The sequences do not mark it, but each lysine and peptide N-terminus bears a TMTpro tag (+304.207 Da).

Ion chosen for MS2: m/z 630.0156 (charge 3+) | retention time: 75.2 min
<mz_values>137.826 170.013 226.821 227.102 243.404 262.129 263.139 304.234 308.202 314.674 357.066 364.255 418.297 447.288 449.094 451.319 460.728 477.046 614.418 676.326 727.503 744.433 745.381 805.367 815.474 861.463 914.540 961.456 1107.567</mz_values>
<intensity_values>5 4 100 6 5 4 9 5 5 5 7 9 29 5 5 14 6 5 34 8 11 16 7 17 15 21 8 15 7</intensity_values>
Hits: {"IPVIAEGVESEDVAR": 0.90}
Modifications: only the fixed ones; Share of listed intensity explained: 29%; Cleavages seen: 6 of 14; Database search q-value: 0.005; Observed mass: 1887.025 Da
Identified fragments: y6 (676.326), y7 +E (805.367), y9 +GV (961.456), b1 +I (418.297), b3 +PV (614.418), b4 +I (727.503)

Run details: The peptides come from proteins digested with trypsin. The instrument was Orbitrap Fusion Lumos.